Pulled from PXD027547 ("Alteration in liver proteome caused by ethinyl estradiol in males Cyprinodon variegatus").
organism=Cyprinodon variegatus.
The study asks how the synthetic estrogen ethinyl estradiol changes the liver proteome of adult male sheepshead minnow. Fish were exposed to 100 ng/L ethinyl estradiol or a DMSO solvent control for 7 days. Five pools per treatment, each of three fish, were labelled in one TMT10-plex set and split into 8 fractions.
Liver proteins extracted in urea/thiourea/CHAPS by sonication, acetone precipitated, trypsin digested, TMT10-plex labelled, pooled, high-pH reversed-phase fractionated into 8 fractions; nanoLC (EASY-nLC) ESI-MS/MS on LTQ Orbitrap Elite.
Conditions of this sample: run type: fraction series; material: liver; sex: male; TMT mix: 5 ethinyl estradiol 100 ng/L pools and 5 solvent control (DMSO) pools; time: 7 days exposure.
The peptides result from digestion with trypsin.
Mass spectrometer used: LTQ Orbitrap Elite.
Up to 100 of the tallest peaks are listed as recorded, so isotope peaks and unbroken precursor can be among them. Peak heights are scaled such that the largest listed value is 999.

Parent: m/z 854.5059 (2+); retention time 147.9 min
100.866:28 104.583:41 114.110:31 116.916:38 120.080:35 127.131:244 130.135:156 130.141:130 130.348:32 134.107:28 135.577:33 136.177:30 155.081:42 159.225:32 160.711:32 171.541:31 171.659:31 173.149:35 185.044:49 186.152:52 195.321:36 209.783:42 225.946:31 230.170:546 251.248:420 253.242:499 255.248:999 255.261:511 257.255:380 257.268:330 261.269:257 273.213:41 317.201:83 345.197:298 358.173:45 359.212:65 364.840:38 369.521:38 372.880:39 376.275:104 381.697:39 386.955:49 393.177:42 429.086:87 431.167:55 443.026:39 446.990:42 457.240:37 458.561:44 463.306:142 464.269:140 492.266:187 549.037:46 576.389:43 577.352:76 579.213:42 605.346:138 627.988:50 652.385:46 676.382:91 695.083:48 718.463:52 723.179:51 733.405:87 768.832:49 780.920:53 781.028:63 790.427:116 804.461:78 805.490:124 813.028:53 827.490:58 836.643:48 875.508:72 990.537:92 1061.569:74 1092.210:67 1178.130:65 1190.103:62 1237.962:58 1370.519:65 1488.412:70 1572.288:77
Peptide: (tmt)-DFLAGGISAAISK(tmt)
Estimated probability: 99%
Molecular formula: C72[13C]8H132N16[15N]2O22 | Precursor mass error: -0.0 ppm | Explained intensity: 33% | Bonds covered: 12 of 12 | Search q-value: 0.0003 | Neutral mass: 1706.997 Da | Residues whose order the peaks leave open: none
Annotated peaks:
  376.275 y1
  463.306 y2
  576.389 y3
  718.463 y5
  805.490 y6
  345.197 b1
  492.266 b2
  605.346 b3
  676.382 b4
  733.405 b5
  790.427 b6
  990.537 b8
  1061.569 b9
  317.201 a1
  464.269 a2
  577.352 a3
  120.080 immonium F
  230.170 tag ion
  127.131 tag reporter
  130.135 tag reporter
  130.141 tag reporter